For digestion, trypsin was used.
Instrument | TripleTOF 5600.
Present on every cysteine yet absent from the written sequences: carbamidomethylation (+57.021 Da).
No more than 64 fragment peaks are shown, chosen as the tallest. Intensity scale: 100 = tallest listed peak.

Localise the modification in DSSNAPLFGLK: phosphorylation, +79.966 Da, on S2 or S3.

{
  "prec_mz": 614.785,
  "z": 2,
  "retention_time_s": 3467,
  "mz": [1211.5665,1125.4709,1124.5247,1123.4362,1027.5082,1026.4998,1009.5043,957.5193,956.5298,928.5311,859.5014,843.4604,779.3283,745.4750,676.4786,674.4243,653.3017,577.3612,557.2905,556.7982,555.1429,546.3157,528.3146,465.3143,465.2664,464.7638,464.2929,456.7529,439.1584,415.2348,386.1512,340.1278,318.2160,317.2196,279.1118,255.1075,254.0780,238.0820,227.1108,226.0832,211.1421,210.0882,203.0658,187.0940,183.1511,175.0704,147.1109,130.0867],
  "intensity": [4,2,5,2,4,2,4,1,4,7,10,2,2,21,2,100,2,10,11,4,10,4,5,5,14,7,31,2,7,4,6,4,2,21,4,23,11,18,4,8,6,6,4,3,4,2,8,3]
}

S3 fits b2 at 203.0658 and y9 at 1026.4998; the alternative, S2, fails to. The modified residue is S3: DSS[Phospho]NAPLFGLK.

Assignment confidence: very strong, 99%
Explained peaks:
mz,ion
130.0867,y1-NH3
147.1109,y1
175.0704,a2
203.0658,b2
211.1421,internal-PL
317.2196,y3
415.2348,internal-PLFG
464.2929,y4
464.7638,y9-H3PO4^2+
528.3146,internal-PLFGL
555.1429,b5
577.3612,y5
674.4243,y6
745.4750,y7
859.5014,y8
928.5311,y9-H3PO4
1026.4998,y9